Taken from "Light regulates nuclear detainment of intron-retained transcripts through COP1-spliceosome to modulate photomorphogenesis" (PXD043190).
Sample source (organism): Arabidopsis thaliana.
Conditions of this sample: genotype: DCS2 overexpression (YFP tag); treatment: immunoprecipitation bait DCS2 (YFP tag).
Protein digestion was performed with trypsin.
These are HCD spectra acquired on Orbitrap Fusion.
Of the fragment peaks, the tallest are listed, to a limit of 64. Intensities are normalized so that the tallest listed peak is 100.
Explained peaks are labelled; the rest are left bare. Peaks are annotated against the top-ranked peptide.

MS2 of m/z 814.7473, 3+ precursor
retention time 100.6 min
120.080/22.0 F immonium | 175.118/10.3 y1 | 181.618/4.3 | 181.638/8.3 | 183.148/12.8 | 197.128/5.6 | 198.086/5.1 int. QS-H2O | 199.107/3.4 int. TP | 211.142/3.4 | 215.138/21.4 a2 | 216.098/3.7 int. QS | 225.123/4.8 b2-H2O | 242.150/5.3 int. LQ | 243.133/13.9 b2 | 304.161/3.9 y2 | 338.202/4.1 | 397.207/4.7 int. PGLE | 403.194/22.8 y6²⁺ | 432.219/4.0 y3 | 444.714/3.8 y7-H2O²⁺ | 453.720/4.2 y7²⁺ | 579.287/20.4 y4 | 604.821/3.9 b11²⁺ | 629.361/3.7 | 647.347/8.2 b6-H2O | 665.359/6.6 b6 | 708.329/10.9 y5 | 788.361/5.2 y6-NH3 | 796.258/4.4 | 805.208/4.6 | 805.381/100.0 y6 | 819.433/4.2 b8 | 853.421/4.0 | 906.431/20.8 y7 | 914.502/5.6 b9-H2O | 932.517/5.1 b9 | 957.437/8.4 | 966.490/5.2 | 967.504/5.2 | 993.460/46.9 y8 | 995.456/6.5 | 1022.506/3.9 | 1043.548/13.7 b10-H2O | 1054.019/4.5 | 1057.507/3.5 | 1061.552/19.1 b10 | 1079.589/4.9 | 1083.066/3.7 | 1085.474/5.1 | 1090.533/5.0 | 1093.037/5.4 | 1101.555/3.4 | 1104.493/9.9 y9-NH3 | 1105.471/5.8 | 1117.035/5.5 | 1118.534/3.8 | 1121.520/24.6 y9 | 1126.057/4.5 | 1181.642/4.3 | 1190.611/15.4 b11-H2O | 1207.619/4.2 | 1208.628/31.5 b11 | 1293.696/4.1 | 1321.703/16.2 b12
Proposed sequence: ELLATHPGLEFLQSTPEFQER (0.99)
Modified residues: none; Chemical formula: C110H168N28O35; Calculated mass: 2441.2227 Da; Precursor error: -1.1 ppm; Share of listed intensity explained: 77%; Measured neutral mass: 2441.220 Da; Order not fixed by the main ion series: E1-L2, L3-H6, P7-G8